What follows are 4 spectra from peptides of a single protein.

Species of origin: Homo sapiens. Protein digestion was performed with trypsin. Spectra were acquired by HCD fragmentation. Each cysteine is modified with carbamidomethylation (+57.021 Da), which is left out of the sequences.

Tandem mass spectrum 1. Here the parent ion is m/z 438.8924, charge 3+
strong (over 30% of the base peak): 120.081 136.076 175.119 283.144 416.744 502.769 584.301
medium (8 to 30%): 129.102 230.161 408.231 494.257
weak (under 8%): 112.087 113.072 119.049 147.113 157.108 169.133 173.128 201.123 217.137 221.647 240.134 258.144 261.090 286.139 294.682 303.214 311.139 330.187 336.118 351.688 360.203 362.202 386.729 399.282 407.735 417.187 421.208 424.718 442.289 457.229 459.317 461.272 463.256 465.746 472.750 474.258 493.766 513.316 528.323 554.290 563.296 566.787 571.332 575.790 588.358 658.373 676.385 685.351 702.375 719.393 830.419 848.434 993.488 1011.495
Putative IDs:
1. FYGDLMEKRR [0.99]
Peak labels:
175.119 y1
459.317 y3
230.161 y3²⁺
588.358 y4
294.682 y4²⁺
719.393 y5
360.203 y5²⁺
416.744 y6²⁺
474.258 y7²⁺
502.769 y8²⁺
584.301 y9²⁺
311.139 b2
157.108 y1-H2O
442.289 y3-NH3
221.647 y3-NH3²⁺
571.332 y4-NH3
702.375 y5-NH3
351.688 y5-NH3²⁺
407.735 y6-H2O²⁺
408.231 y6-NH3²⁺
465.746 y7-NH3²⁺
493.766 y8-H2O²⁺
494.257 y8-NH3²⁺
575.790 y9-NH3²⁺
283.144 a2
240.134 int. EK-H2O
258.144 int. EK
261.090 int. ME
286.139 int. GDL
336.118 int. YGD
112.087 immonium R-NH3
120.081 immonium F
136.076 immonium Y

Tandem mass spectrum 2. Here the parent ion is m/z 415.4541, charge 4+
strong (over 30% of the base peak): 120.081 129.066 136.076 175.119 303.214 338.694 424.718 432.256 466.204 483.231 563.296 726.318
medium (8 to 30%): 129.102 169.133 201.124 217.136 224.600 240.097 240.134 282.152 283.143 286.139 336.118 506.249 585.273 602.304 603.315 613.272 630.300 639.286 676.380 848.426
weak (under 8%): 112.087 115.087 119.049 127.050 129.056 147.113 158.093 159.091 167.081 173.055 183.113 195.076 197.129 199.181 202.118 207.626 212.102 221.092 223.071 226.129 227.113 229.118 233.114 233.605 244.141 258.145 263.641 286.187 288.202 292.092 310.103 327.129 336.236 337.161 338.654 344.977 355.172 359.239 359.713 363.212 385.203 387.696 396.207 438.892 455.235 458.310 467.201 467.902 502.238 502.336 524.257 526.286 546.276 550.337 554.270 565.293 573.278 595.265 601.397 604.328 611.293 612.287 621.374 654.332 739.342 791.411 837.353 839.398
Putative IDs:
1. EQSRFYGDLMEKR [0.99]
Peak labels:
175.119 y1
303.214 y2
432.256 y3
563.296 y4
282.152 y4²⁺
676.380 y5
338.694 y5²⁺
226.129 y5³⁺
791.411 y6
396.207 y6²⁺
848.426 y7
424.718 y7²⁺
506.249 y8²⁺
438.892 y10³⁺
467.902 y11³⁺
158.093 y1-NH3
286.187 y2-NH3
207.626 y3-H2O²⁺
387.696 y6-NH3²⁺
240.097 b2-H2O
327.129 b3-H2O
483.231 b4-H2O
630.300 b5-H2O
173.055 int. GD
201.124 int. DL-CO
221.092 int. YG
229.118 int. DL
240.134 int. EK-H2O
244.141 int. SR
258.145 int. EK
286.139 int. GDL
336.118 int. YGD
524.257 int. RFYG
554.270 int. SRFY
112.087 immonium R-NH3
120.081 immonium F
136.076 immonium Y

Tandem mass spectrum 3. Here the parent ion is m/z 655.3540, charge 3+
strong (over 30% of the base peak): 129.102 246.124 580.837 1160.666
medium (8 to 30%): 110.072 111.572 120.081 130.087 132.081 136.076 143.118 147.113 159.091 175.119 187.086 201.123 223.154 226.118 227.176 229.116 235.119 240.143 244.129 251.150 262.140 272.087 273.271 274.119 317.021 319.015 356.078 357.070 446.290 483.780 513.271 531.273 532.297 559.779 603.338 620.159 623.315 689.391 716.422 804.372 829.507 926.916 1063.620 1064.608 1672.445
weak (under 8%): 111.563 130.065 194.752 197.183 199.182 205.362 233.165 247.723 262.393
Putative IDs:
1. SWKDSSLPPHILEVIDK [0.99]
Peak labels:
147.113 y1
262.140 y2
603.338 y5
716.422 y6
829.507 y7
483.780 y8²⁺
1063.620 y9
1160.666 y10
580.837 y10²⁺
274.119 b2
129.102 y1-H2O
130.087 y1-NH3
244.129 y2-H2O
246.124 a2
110.072 immonium H
159.091 immonium W

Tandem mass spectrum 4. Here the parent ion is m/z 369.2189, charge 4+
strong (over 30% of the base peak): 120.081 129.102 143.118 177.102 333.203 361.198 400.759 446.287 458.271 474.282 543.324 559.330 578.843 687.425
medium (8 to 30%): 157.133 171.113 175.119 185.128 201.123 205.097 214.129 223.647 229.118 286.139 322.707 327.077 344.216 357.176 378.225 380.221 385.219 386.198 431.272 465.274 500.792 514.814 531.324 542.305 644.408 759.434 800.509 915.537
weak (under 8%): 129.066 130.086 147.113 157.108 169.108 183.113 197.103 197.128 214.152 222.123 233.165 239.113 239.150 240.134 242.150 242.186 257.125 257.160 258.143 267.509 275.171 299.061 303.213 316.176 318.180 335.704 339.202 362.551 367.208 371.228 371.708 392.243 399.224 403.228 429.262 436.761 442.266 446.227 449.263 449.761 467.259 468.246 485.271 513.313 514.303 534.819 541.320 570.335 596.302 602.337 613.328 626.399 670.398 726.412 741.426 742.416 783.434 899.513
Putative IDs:
1. GFIAGIDLKQQKR [0.99]
Peak labels:
175.119 y1
303.213 y2
431.272 y3
687.425 y5
344.216 y5²⁺
800.509 y6
400.759 y6²⁺
267.509 y6³⁺
514.814 y8²⁺
543.324 y9²⁺
362.551 y9³⁺
578.843 y10²⁺
205.097 b2
318.180 b3
915.537 b9
458.271 b9²⁺
157.108 y1-H2O
541.320 y4-H2O
542.305 y4-NH3
670.398 y5-NH3
335.704 y5-NH3²⁺
392.243 y6-NH3²⁺
570.335 y10-NH3²⁺
449.263 b9-H2O²⁺
177.102 a2
129.066 int. AG
143.118 int. GI-CO
157.133 int. IA-CO
171.113 int. GI
185.128 int. IA
201.123 int. ID-CO
229.118 int. ID
242.150 int. IAG
242.186 int. LK
257.125 int. QQ
257.160 int. KQ
286.139 int. GID
357.176 int. AGID
385.219 int. KQQ
399.224 int. GIDL
485.271 int. DLKQ
513.313 int. KQQK
120.081 immonium F

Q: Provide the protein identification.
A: Probable ATP-dependent RNA helicase DDX23 (DDX23, Q9BUQ8).

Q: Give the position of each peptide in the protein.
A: GFIAGIDLKQQKR (302-314), EQSRFYGDLMEKR (315-327), FYGDLMEKRR (319-328), SWKDSSLPPHILEVIDK (392-408).

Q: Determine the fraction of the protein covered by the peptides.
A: 44 of 820 residues covered (5%).